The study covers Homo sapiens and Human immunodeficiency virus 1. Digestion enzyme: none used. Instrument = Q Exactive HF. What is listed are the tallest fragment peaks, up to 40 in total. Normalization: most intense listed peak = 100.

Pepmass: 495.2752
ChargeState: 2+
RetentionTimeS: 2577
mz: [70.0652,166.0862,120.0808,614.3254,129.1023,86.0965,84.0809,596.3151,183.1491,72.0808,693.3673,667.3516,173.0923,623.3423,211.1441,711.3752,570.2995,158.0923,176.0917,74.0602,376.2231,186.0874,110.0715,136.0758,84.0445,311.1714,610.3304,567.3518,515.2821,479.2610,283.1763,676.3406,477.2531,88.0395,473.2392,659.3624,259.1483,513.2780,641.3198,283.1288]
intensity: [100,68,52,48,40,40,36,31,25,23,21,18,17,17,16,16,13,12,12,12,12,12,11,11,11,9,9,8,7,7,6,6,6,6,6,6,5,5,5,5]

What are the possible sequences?
NAKAQTPIF
Assignment confidence: high, 99%
Alternative assignments: -

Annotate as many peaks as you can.
70.0652 -> P immonium, 74.0602 -> T immonium, 84.0445 -> Q-NH3 immonium, 84.0809 -> K-NH3 immonium, 86.0965 -> L/I immonium, 120.0808 -> F immonium, 158.0923 -> a2, 166.0862 -> y1, 183.1491 -> PI-CO internal, 186.0874 -> b2, 211.1441 -> PI internal, 376.2231 -> y3, 513.2780 -> b5, 596.3151 -> b6-H2O, 614.3254 -> b6, 693.3673 -> b7-H2O, 711.3752 -> b7